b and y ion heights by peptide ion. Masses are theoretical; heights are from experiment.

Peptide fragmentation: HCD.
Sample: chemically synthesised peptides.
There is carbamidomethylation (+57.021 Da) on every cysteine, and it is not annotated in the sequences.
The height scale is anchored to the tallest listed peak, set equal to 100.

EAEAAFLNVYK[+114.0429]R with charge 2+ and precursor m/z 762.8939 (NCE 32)
175.119 14 y1
201.087 37 b2
330.130 22 b3
401.167 12 b4
417.257 9 y2
453.761 1 y6++
472.204 12 b5
580.320 29 y3
619.272 5 b6
679.389 20 y4
732.356 2 b7
793.432 80 y5
906.516 81 y6
945.468 2 b9
1053.584 100 y7
1124.621 59 y8
1195.658 29 y9
1324.701 8 y10

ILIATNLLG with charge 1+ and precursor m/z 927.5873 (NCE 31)
227.175 69 b2
302.207 6 y3
340.259 44 b3
411.297 21 b4
512.344 12 b5
626.387 100 b6
739.471 90 b7
852.555 7 b8

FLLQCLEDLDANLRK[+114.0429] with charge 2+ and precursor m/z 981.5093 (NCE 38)
261.156 92 y1
374.244 16 b3
417.257 13 y2
502.302 5 b4
530.341 11 y3
644.384 14 y4
715.421 100 y5
830.448 48 y6
943.532 74 y7
1058.559 67 y8
1187.601 64 y9
1300.686 50 y10
1460.716 65 y11
1588.775 15 y12
1701.859 8 y13